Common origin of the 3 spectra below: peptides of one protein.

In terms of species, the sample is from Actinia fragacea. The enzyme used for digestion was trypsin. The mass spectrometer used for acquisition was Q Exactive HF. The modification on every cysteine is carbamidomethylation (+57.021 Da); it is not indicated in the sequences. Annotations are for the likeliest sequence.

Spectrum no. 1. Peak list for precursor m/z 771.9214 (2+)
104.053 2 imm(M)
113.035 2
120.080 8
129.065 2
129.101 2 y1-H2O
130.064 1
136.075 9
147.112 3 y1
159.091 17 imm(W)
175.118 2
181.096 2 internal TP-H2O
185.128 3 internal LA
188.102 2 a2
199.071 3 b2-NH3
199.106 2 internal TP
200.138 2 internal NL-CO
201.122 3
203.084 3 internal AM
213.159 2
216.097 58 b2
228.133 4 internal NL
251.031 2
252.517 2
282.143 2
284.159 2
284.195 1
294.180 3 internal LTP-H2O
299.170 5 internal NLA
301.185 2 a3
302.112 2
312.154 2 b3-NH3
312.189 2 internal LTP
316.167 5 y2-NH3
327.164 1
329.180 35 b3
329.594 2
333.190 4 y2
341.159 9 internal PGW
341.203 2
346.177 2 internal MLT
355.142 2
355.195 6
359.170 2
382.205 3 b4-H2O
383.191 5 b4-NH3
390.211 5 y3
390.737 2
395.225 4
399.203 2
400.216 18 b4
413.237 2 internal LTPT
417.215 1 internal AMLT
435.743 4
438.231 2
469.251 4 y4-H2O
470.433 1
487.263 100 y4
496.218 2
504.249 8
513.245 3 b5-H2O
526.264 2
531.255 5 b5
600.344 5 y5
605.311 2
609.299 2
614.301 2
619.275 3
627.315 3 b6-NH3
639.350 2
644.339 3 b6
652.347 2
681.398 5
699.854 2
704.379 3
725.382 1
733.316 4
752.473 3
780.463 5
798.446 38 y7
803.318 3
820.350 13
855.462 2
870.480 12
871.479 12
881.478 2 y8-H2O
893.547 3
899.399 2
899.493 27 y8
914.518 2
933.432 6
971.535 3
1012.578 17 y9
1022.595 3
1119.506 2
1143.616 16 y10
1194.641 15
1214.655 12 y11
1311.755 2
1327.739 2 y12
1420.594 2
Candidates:
1) TNLAMLTPTIPGWK - almost certain

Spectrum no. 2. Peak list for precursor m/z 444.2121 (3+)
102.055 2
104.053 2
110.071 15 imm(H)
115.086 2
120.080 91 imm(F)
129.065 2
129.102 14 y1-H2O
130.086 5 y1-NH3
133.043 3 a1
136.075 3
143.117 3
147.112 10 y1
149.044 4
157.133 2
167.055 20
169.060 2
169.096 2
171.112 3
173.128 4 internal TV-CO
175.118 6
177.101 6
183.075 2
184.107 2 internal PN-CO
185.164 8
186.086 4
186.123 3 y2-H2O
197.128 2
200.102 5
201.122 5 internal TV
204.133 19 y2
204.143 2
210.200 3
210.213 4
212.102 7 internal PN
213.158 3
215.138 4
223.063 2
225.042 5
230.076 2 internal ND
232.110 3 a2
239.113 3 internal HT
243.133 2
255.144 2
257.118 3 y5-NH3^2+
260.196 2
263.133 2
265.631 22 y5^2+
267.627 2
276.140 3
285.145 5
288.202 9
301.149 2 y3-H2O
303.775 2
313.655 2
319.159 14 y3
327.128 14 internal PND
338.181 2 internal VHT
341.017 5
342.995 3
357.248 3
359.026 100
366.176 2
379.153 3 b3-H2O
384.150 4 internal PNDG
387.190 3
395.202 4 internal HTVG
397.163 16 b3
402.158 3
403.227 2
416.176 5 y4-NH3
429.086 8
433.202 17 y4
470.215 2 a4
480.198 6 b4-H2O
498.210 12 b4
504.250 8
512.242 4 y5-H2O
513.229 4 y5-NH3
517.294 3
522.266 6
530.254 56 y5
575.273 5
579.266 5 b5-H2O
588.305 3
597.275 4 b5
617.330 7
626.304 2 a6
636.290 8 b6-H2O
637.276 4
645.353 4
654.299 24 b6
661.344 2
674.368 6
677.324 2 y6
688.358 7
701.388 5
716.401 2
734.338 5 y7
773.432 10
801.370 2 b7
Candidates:
1) CVHTVGFPNDGK - almost certain

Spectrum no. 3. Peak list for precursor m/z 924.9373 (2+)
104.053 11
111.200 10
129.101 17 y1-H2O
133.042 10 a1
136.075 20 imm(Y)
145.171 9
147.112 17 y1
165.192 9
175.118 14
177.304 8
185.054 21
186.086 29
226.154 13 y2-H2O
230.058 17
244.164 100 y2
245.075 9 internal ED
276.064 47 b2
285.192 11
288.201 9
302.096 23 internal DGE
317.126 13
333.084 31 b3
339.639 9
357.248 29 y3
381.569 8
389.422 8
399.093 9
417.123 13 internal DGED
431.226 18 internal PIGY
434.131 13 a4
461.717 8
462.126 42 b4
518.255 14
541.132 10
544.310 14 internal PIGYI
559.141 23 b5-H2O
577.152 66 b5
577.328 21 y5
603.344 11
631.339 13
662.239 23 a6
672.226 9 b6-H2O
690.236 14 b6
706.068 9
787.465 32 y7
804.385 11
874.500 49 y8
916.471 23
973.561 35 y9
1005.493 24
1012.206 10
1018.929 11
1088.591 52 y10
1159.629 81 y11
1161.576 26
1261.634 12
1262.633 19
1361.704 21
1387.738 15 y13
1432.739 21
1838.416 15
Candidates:
1) CDGEDLADVSPIGYIPK - almost certain

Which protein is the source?
phosphoenolpyruvate carboxykinase (GTP) (LOC116303070, A0A6P8IMW7, Actinia tenebrosa).

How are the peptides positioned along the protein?
CVHTVGFPNDGK (214-225), TNLAMLTPTIPGWK (314-327), CDGEDLADVSPIGYIPK (565-581).

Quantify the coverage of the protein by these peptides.
7% coverage, from 43 of 644 residues.